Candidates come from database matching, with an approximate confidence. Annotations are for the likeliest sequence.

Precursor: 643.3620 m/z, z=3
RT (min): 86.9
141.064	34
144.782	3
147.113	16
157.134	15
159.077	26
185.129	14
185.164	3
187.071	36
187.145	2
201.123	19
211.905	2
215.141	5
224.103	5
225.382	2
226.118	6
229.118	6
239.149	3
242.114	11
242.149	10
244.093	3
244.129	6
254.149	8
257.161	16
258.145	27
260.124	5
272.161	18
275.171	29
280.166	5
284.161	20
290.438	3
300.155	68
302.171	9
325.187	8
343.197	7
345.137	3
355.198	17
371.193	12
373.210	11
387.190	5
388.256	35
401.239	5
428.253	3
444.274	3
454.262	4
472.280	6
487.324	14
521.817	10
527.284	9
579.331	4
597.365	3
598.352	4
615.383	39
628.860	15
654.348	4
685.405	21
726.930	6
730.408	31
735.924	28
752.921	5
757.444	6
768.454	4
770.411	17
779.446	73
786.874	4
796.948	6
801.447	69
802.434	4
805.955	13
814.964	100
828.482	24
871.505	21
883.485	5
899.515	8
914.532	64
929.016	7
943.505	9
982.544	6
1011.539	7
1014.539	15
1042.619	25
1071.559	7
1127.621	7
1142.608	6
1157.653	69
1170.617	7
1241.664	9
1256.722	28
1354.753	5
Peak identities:
ion	m/z
y1 +K	147.113
y2 +Q	275.171
y3 +L	388.256
y4 +V	487.324
y5 +Q	615.383
y6 +D	730.408
y7 +A	801.447
y8 +L	914.532
y9 +K	1042.619
y9 2+	521.817
y10 +D	1157.653
y10 2+	579.331
y11 +V	1256.722
y11 2+	628.860
y12 2+ +L	685.405
y13 2+ +T	735.924
y14 2+ +S	779.446
y15 2+ +A	814.964
y16 2+ +I	871.505
y17 2+ +D	929.016
b2 +AD	187.071
b3 +I	300.155
b4 +A	371.193
b10	1014.539
b11 +L	1127.621
y2-H2O	257.161
y2-NH3	258.145
y5-NH3	598.352
y13-H2O 2+	726.930
y15-H2O 2+	805.955
b7-H2O	654.348
a2	159.077
a3	272.161
a4	343.197
IA-CO internal	157.134
IA internal	185.129
TL-CO internal	187.145
DI-CO internal	201.123
TL internal	215.141
DI internal	229.118
AST-H2O internal	242.114
LQ internal	242.149
DQ internal	244.093
DK internal	244.129
AST internal	260.124
STL-H2O internal	284.161
STL internal	302.171
IAST internal	373.210
DIAS internal	387.190
STLV internal	401.239
DKLA internal	428.253
Peptide call: ADIASTLVDKLADQVLQK, probability 99%
Monoisotopic mass: 1927.0626 Da
Precursor mass error: +0.8 ppm
Bonds covered: 17 of 17
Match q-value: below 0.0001
From protein: EDC4-like protein pdc1 beta-propeller domain-containing protein (SMACR_04128, A0A8S8ZG54)
Residues: 1331-1348
Species: Sordaria macrospora

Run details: Origin (species): Sordaria macrospora. The sample: strain: R19027 (wild type); genotype: wild type; genome: PRJNA391581; material: mycelium; time: 7 days; medium: BMM liquid medium; method: trypsin digestion, pH 8. Cleaved with trypsin.